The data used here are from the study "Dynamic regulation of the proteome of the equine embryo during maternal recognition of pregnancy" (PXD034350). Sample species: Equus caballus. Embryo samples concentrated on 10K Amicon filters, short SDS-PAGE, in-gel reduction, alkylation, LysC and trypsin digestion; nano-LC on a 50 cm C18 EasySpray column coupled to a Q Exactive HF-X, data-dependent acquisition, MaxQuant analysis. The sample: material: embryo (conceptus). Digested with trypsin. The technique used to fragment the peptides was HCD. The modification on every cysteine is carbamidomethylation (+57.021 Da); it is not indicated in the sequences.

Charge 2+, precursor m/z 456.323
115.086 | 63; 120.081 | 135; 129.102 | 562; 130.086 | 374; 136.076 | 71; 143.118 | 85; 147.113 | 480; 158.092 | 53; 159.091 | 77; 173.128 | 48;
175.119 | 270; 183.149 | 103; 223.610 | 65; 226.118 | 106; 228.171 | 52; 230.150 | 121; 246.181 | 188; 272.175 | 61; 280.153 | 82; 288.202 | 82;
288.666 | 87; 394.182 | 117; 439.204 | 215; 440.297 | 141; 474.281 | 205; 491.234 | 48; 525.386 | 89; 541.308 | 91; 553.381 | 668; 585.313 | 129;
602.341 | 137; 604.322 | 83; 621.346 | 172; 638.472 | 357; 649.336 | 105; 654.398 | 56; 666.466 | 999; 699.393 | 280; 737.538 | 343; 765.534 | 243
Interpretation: GLRILLVK (confidence 99%)
Chemical formula: C43H82N12O9 | Intensity explained: 60% | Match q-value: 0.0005 | Protein match: Poly [ADP-ribose] polymerase (PARP14, F6S1K6) | Protein positions: 1010-1017
Fragment annotation: [(129.102, "y1-H2O"), (130.086, "y1-NH3"), (143.118, "a2"), (147.113, "y1"), (228.171, "y2-H2O"), (246.181, "y2"), (440.297, "b4"), (525.386, "a5"), (553.381, "b5"), (638.472, "a6"), (666.466, "b6"), (737.538, "a7"), (765.534, "b7")]